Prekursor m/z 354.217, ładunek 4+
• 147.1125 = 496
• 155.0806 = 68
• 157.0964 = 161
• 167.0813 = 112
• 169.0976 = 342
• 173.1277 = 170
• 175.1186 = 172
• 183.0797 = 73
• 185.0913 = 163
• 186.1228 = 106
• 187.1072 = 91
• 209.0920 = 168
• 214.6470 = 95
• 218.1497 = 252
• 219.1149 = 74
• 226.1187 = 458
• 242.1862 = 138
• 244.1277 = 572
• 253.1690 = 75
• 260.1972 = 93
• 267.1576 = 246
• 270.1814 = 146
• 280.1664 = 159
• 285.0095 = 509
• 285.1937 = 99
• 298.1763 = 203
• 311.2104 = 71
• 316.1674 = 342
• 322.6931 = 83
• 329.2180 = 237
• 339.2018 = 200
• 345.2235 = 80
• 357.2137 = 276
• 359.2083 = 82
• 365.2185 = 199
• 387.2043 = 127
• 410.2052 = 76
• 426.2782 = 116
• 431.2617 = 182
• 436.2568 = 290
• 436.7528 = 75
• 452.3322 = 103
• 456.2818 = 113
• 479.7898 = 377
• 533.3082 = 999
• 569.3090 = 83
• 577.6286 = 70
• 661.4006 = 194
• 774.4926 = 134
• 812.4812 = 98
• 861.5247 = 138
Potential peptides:
  VDKIPSLKPAFAK: 99%
PTMs: none
Chemical formula: C67H112N16O17
Share of listed intensity explained: 52%
Bond coverage: 9 of 12
Precursor neutral mass: 1412.839 Da
Residues whose order the peaks leave open: V1-I4
Fragment ions:
* 147.1125 = y1
* 218.1497 = y2
* 365.2185 = y3
* 436.2568 = y4
* 533.3082 = y5
* 267.1576 = y5(2+)
* 661.4006 = y6
* 774.4926 = y7
* 861.5247 = y8
* 431.2617 = y8(2+)
* 479.7898 = y9(2+)
* 456.2818 = b4
* 322.6931 = y6-NH3(2+)
* 187.1072 = a2
* 280.1664 = int IPS-H2O
* 298.1763 = int IPS
* 311.2104 = int SLK-H2O
* 316.1674 = int PAF
* 329.2180 = int SLK
* 357.2137 = int DKI
* 387.2043 = int PAFA

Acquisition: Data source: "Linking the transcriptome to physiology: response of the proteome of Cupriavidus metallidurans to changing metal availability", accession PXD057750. The origin of the sample is Cupriavidus metallidurans CH34. The sample: medium: Tris-buffered mineral salt medium with sodium gluconate. Digest: trypsin. Fragmentation: HCD; instrument: Orbitrap Exploris 480.